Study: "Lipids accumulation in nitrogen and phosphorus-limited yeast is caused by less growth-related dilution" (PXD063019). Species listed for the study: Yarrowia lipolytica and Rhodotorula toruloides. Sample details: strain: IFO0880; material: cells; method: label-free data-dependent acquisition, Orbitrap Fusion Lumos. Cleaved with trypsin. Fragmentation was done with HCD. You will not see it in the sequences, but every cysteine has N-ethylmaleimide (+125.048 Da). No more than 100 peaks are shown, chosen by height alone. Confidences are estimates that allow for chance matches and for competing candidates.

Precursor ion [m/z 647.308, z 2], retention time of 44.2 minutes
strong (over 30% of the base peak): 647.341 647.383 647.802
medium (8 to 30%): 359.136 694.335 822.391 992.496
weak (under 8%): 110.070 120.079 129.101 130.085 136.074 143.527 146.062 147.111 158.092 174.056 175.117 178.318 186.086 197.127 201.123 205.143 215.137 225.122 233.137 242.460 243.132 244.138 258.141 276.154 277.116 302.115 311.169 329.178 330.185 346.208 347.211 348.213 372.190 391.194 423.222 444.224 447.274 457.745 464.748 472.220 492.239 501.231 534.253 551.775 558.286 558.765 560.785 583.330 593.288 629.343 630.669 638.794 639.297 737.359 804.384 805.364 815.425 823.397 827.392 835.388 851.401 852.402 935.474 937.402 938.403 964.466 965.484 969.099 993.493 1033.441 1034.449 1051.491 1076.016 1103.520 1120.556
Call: [+42.0106]-MQGIQTTTSER - 0.99
Theoretical neutral mass: 1292.6031 Da
Intensity explained: 24%
Observed mass: 1292.601 Da
Identified fragments:
* 146.062 = a1
* 158.092 = y1-NH3
* 174.056 = b1
* 175.117 = y1
* 186.086 = internal QG
* 302.115 = b2
* 359.136 = b3
* 391.194 = y3
* 444.224 = a4
* 472.220 = b4
* 492.239 = y4
* 551.775 = y10-H2O++
* 560.785 = y10++
* 593.288 = y5
* 638.794 = precursor-NH3++
* 639.297 = precursor-NH3++ 13C
* 694.335 = y6
* 804.384 = y7-H2O
* 805.364 = y7-NH3
* 822.391 = y7
* 823.397 = y7 13C
* 935.474 = y8
* 992.496 = y9
* 993.493 = y9 13C
* 1103.520 = y10-NH3
* 1120.556 = y10